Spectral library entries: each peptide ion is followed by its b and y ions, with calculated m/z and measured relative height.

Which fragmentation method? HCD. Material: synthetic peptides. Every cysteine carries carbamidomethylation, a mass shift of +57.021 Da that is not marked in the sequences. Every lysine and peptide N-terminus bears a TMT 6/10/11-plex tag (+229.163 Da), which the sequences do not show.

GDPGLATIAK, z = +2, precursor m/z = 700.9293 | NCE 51
BEGIN PEAKS
402.219,999 [b2]
556.293,270 [b4]
287.192,230 [b1]
447.313,150 [y2]
669.377,150 [b5]
376.276,130 [y1]
740.414,90 [b6]
499.271,60 [b3]
560.397,40 [y3]
661.445,20 [y4]
732.482,20 [y5]
841.462,20 [b7]
END PEAKS

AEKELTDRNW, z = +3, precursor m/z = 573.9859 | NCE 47
BEGIN PEAKS
458.779,999 [b4++]
475.241,739 [y3]
623.358,589 [b7++]
430.250,490 [b2]
301.207,350 [b1]
515.321,290 [b5++]
394.258,250 [b3++]
804.400,230 [y6]
565.845,190 [b6++]
758.430,130 [b9++]
691.316,120 [y5]
590.268,110 [y4]
205.097,100 [y1]
933.442,100 [y7]
645.854,80 [y8++]
319.140,60 [y2]
END PEAKS

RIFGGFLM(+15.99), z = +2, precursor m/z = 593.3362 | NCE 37
BEGIN PEAKS
907.535,999 [b6]
454.271,769 [b6++]
166.053,689 [y1]
510.813,519 [b7++]
760.467,380 [b5]
380.737,230 [b5++]
279.137,180 [y2]
1020.619,160 [b7]
386.271,90 [b1]
646.424,40 [b3]
426.206,30 [y3]
703.445,30 [b4]
END PEAKS

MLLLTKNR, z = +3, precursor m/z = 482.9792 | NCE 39
BEGIN PEAKS
646.420,999 [y3]
474.295,450 [b2]
587.379,420 [b3]
175.119,320 [y1]
361.211,270 [b1]
636.909,180 [b7++]
543.863,170 [y7++]
700.463,110 [b4]
487.321,90 [y6++]
579.888,80 [b6++]
747.467,70 [y4]
801.511,60 [b5]
860.552,60 [y5]
430.779,50 [y5++]
289.162,40 [y2]
973.636,40 [y6]
323.714,30 [y3++]
374.237,20 [y4++]
1086.720,20 [y7]
END PEAKS

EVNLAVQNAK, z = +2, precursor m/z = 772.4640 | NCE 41
BEGIN PEAKS
359.213,999 [b1]
572.324,979 [b3]
756.445,829 [b5]
685.408,639 [b4]
376.276,440 [y1]
458.281,410 [b2]
689.414,400 [y4]
447.313,340 [y2]
561.356,340 [y3]
855.514,320 [b6]
788.483,270 [y5]
859.520,260 [y6]
983.572,140 [b7]
1097.615,110 [b8]
1086.647,100 [y8]
972.604,80 [y7]
1185.715,60 [y9]
1168.652,50 [b9]
END PEAKS

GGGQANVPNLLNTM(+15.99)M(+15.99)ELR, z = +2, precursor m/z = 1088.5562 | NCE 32
BEGIN PEAKS
813.442,999 [b7]
714.373,624 [b6]
288.203,208 [y2]
529.293,208 [b4]
600.330,208 [b5]
175.119,166 [y1]
287.192,83 [b1]
401.235,83 [b3]
1137.621,83 [b10]
1250.705,83 [b11]
1363.671,83 [y11]
344.213,42 [b2]
END PEAKS

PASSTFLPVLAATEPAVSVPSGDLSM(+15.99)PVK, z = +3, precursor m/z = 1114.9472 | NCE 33
BEGIN PEAKS
933.524,999 [b7]
1275.682,739 [y10]
572.397,456 [y3]
376.276,282 [y1]
820.440,261 [b6]
1129.646,261 [b9]
638.344,239 [y10++]
1242.729,130 [b10]
1614.894,130 [b14]
1313.767,109 [b11]
919.548,87 [y6]
1461.782,87 [y12]
719.432,65 [y4]
806.464,65 [y5]
1384.804,65 [b12]
398.260,43 [b2]
673.372,43 [b5]
687.879,43 [y11++]
1374.750,43 [y11]
1485.851,43 [b13]
1728.940,43 [y15]
END PEAKS

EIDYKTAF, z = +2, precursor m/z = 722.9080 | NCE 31
BEGIN PEAKS
587.324,999 [b3]
858.492,819 [y5]
640.369,609 [b7++]
359.213,380 [b1]
1086.603,350 [y7]
554.326,340 [b5++]
604.850,330 [b6++]
973.519,330 [y6]
695.429,180 [y4]
472.297,160 [b2]
750.387,150 [b4]
END PEAKS

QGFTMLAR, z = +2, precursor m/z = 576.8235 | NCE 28
BEGIN PEAKS
175.119,999 [y1]
795.418,649 [y7]
794.407,450 [b5]
358.229,420 [b1]
907.491,400 [b6]
978.528,400 [b7]
663.366,230 [b4]
562.319,140 [b3]
415.250,90 [b2]
490.281,80 [y4]
591.328,80 [y5]
359.240,70 [y3]
246.156,50 [y2]
738.397,50 [y6]
END PEAKS